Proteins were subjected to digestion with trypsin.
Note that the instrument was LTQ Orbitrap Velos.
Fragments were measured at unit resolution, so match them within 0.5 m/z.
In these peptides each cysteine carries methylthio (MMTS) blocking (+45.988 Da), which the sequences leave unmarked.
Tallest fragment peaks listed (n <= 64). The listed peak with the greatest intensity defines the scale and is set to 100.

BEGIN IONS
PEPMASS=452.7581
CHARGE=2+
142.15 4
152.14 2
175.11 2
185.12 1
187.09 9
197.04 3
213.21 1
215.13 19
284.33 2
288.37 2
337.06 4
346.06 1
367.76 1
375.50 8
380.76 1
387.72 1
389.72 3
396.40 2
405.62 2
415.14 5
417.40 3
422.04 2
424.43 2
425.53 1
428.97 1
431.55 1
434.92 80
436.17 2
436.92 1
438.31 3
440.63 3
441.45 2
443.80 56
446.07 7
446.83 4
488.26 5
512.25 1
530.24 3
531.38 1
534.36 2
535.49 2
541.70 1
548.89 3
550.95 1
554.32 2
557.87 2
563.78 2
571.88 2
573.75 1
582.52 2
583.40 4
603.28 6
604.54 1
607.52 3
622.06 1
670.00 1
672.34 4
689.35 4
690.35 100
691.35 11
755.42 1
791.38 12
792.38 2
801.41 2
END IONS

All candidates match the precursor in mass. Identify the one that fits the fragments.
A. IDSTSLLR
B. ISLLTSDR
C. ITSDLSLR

The answer is ITSDLSLR, option C. Totals of matched b and y ions: 6 for A, 3 for B and 12 for C.

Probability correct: 99%
Explained peaks:
- a2, 187.09
- b2-H2O, 197.04
- b2, 215.13
- parent-H2O 2+, 443.80
- y4, 488.26
- b5, 530.24
- b5 M+1, 531.38
- y5, 603.28
- y6-H2O, 672.34
- y6, 690.35
- y6 M+1, 691.35
- y7, 791.38
- y7 M+1, 792.38